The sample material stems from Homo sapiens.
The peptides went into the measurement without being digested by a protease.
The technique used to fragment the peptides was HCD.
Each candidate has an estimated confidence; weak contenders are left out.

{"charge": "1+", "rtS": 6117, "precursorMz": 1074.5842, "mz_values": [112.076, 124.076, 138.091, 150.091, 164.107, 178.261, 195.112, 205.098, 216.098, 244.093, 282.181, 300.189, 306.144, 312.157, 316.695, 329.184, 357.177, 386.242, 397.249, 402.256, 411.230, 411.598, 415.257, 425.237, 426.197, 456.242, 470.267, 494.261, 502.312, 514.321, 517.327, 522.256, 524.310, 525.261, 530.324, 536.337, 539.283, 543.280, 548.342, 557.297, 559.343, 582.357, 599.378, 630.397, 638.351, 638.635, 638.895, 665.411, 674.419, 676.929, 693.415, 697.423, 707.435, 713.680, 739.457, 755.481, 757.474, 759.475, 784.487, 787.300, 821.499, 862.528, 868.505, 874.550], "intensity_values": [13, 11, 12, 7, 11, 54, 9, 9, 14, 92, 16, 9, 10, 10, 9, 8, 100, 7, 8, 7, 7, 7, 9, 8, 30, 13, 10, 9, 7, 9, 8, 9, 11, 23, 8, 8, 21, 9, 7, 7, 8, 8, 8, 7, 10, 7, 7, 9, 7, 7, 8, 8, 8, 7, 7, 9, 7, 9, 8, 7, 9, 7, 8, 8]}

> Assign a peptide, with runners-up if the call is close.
{"NEIVSLLTW": "98%"}

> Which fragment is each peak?
205.10 y1; 306.14 y2; 244.09 b2; 357.18 b3; 456.24 b4; 543.28 b5; 525.26 b5-H2O; 638.35 b6-H2O; 216.10 a2; 329.18 a3; 415.26 int. SLLT

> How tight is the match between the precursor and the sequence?
Theory gives m/z 1074.5830; the error is then +1.1 ppm.

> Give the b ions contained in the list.
b2, b3, b4 and b5.

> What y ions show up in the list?
y1 and y2.